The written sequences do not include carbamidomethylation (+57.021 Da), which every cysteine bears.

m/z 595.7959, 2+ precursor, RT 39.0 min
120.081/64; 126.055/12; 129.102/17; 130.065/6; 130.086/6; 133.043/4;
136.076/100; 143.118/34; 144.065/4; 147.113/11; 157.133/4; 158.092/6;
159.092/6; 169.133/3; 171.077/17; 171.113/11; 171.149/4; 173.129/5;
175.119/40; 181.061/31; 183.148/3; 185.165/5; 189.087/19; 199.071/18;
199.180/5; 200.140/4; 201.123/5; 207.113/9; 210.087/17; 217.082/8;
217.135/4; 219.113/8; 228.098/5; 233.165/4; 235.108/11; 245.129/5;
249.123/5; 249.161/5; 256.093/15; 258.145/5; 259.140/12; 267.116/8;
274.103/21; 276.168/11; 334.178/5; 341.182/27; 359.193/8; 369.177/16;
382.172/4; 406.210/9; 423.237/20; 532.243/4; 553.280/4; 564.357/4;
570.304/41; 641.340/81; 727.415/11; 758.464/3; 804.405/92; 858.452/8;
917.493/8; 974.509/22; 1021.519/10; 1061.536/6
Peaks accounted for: 175.119: y1; 276.168: y2; 423.237: y3; 570.304: y4; 641.340: y5; 804.405: y6; 917.493: y7; 974.509: y8; 1061.536: y9; 217.082: b2; 274.103: b3; 158.092: y1-NH3; 259.140: y2-NH3; 406.210: y3-NH3; 553.280: y4-NH3; 199.071: b2-H2O; 256.093: b3-H2O; 369.177: b4-H2O; 532.243: b5-H2O; 189.087: a2; 143.118: internal GL-CO; 171.113: internal GL; 207.113: internal YA-CO; 219.113: internal AF; 235.108: internal YA; 249.123: internal FT; 258.145: internal SGL; 334.178: internal GLY; 120.081: imm(F); 136.076: imm(Y)
What it could be:
  ESGLYAFFTR (confidence 0.99)
Molecular formula: C56H79N13O16; Monoisotopic mass: 1189.5768 Da; Precursor mass error: +0.4 ppm; Share of listed intensity explained: 72%; Observed mass: 1189.577 Da

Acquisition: Cleavage enzyme: trypsin. Note that the data were acquired on Q Exactive HF with HCD fragmentation.